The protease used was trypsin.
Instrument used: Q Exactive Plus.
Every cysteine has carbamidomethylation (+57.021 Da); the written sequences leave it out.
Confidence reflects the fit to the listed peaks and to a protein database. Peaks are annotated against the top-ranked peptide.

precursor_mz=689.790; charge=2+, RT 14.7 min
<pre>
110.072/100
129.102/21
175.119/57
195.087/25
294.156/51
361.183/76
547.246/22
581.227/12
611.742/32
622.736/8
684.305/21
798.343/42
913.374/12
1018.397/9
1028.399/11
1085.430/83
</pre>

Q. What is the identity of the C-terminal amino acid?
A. R = arginine.

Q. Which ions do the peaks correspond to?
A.
175.119: y1 +R
361.183: y3 +AD
547.246: y5 +AD
684.305: y6 +H
798.343: y7 +N
913.374: y8 +D
1028.399: y9 +D
1085.430: y10 +G
611.742: y11++ +H
294.156: b3 +VGH
581.227: b6 +GDD
1018.397: b10
129.102: a2
195.087: internal GH
110.072: imm H

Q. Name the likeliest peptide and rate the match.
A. VGHGDDNHADADR
Certainty: firm, 99%

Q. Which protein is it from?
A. Phosphatidylinositol-3-phosphate phosphatase MTMR1 (Mtmr1, Q9Z2C4), residues 489 to 501.